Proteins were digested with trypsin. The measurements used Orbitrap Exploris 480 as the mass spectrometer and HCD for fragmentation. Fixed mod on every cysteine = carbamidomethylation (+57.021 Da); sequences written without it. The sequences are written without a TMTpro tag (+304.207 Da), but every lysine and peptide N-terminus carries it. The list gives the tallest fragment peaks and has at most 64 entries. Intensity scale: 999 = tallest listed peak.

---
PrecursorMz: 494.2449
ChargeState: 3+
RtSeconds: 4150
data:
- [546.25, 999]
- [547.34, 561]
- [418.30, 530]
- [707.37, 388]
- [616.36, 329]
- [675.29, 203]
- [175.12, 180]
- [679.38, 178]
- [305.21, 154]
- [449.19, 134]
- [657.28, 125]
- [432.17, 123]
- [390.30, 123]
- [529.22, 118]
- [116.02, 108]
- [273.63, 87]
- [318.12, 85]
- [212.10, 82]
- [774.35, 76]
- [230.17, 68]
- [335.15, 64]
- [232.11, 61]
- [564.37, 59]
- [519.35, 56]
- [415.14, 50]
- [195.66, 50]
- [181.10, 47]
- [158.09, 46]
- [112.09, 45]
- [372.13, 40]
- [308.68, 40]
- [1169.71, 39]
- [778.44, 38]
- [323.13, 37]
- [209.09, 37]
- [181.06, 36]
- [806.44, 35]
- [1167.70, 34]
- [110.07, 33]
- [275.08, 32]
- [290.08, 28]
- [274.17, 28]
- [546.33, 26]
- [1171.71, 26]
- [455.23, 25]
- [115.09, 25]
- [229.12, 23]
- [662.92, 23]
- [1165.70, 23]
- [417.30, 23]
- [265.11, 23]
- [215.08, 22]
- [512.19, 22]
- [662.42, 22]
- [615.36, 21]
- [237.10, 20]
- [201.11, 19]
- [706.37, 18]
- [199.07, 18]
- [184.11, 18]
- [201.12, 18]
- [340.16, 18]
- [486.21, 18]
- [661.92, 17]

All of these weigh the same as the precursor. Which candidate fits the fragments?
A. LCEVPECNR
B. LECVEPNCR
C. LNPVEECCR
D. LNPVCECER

Answer: B

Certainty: 99%
Identified fragments:
y1	175.12
y2	335.15
y3	449.19
y4	546.25
y4(2+)	273.63
y5	675.29
y6	774.35
b1	418.30
b2	547.34
b3	707.37
b4	806.44
y1-NH3	158.09
y2-NH3	318.12
y3-NH3	432.17
y4-NH3	529.22
y4-NH3(2+)	265.11
y5-H2O	657.28
a1	390.30
a2	519.35
a3	679.38
a4	778.44
internal PN-CO	184.11
internal VE-CO	201.12
internal PN	212.10
internal VE	229.12
internal NC	275.08
internal EC	290.08
internal PNC	372.13
imm(R-NH3)	112.09
tag ion	305.21